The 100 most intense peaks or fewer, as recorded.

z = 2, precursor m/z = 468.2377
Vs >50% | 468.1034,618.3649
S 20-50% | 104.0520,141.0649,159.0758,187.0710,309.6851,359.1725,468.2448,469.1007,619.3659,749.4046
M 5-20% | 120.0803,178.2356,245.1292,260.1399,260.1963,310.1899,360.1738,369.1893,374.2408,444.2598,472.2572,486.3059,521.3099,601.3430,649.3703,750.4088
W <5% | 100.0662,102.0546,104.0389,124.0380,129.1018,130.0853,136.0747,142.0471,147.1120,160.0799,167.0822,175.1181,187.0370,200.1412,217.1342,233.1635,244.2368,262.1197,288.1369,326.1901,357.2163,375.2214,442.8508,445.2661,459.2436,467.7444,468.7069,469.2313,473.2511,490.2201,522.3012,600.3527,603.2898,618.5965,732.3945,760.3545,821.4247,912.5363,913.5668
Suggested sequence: GEMPFNLK (0.99)
Mods: none
Molecular formula: C42H66N10O12S
Calculated mass: 934.4582 Da
Mass error: +2.8 ppm
Intensity explained: 61%
Bond coverage: 6 of 7
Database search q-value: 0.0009
Fragment assignments:
ion	m/z
y1	147.1120
y2	260.1963
y3	374.2408
y4	521.3099
y5	618.3649
y5^2+	309.6851
y6	749.4046
b2	187.0710
y1-H2O	129.1018
y1-NH3	130.0853
y3-NH3	357.2163
y5-NH3	601.3430
a2	159.0758
internal PF-CO	217.1342
internal PF	245.1292
internal FN	262.1197
internal PFN	359.1725
internal PFNL	472.2572
immonium E	102.0546
immonium M	104.0520
immonium F	120.0803
a2 isotope	160.0799
y5^2+ isotope	310.1899
internal PFN isotope	360.1738
y5 isotope	619.3659
y6 isotope	750.4088

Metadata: The sample was prepared from Pyropia haitanensis. The sample: material: thalli; treatment: hydrated (control). Protease used: trypsin. The peptide ions were fragmented by HCD; the mass spectrometer was Orbitrap Fusion Lumos.